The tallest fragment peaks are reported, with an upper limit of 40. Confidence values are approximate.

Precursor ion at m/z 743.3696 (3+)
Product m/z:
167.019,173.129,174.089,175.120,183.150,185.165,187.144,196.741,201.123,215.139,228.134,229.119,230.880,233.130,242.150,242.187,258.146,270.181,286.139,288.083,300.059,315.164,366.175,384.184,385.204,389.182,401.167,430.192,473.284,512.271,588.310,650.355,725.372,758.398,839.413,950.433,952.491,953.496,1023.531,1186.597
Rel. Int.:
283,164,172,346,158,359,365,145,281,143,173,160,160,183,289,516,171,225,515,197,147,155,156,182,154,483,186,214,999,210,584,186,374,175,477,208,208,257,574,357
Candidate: SGIGDIVDGDLYAINHN(deam)GQLR (almost certain, 98%)
Mods: deamidation on N17
Chemical formula: C95H150N28O34
Calculated monoisotopic mass: 2227.0869 Da
Precursor mass error: +0.0 ppm
Matched intensity: 59%
Bond coverage: 12 of 20
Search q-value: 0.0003
Residues whose order the peaks leave open: S1-I3, I6-D10, G18-L20
Matched peaks: 175.120 is y1 | 201.123 is int(DI-CO) | 228.134 is int(IN) | 229.119 is int(DI) | 242.150 is int(QL) | 258.146 is b3 | 286.139 is int(IGD) | 288.083 is int(DGD) | 315.164 is b4 | 401.167 is int(DGDL) | 430.192 is b5 | 473.284 is y4 | 512.271 is y9^2+ | 588.310 is y5 | 650.355 is y11^2+ | 725.372 is y6 | 839.413 is y7 | 952.491 is y8 | 1023.531 is y9 | 1186.597 is y10

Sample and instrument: Digestion protease: trypsin. MS/MS on Q Exactive, fragmentation by HCD.